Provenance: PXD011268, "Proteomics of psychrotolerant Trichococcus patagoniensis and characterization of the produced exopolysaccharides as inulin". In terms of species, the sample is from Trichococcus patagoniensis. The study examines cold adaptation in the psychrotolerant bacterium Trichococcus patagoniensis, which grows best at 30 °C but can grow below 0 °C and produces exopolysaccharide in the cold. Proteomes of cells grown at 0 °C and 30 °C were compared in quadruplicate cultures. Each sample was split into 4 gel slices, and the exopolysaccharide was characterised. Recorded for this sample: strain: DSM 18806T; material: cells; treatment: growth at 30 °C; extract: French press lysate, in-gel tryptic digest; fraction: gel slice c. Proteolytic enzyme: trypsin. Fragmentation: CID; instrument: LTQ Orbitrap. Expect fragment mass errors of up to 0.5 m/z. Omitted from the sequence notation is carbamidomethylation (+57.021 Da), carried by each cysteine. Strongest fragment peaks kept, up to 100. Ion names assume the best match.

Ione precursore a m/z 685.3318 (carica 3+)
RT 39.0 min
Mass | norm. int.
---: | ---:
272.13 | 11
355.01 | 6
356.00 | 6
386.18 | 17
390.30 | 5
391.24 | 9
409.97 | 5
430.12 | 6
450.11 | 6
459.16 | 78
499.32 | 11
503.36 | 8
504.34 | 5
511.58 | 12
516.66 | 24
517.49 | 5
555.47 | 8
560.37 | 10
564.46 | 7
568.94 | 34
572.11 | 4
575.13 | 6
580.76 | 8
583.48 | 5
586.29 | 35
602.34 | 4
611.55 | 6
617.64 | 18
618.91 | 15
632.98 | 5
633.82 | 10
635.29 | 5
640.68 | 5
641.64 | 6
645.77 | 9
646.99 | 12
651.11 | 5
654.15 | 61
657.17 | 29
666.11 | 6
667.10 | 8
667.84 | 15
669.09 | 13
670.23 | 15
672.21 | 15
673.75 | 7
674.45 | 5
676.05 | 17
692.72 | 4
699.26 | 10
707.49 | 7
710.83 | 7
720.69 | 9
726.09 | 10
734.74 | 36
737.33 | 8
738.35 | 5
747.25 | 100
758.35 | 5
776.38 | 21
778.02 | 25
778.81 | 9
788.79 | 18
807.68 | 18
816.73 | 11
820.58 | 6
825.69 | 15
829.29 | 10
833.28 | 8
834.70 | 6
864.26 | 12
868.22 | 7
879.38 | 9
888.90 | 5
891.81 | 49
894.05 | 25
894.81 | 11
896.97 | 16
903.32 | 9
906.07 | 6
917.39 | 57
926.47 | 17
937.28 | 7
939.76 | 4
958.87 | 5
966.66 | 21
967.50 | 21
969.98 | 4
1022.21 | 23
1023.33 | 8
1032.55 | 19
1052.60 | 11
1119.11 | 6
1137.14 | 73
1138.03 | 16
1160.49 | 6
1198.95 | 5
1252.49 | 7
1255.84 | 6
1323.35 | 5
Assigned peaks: 272.13 y2 | 386.18 y3 | 499.32 y4 | 586.29 y5 | 657.17 y6 | 917.39 y8 | 459.16 y8 2+ | 1032.55 y9 | 516.66 y9 2+ | 1160.49 y10 | 580.76 y10 2+ | 654.15 y11 2+ | 710.83 y12 2+ | 776.38 y13 2+ | 906.07 y15 2+ | 747.25 b6 | 1022.21 b8 | 511.58 b8 2+ | 568.94 b9 2+ | 617.64 b10 2+ | 699.26 b11 2+ | 734.74 b12 2+ | 891.81 b15 2+ | 896.97 y15-H2O 2+ | 560.37 b9-H2O 2+ | 1023.33 b8 isotope
Best match: KDMQMIFQDPYASLNPR
Assignment confidence: 0.99
Calculated mass: 2052.9761 Da
Explained intensity: 49%
Bonds covered: 13 of 16
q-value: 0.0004
Protein match: Oligopeptide transport system ATP-binding protein (C8U37_10838, A0A2T5IKX5)
Protein's organism: Trichococcus patagoniensis
Precursor neutral mass: 2052.974 Da
Order taken from the database: K1-D2, M3-Q4, P16-R17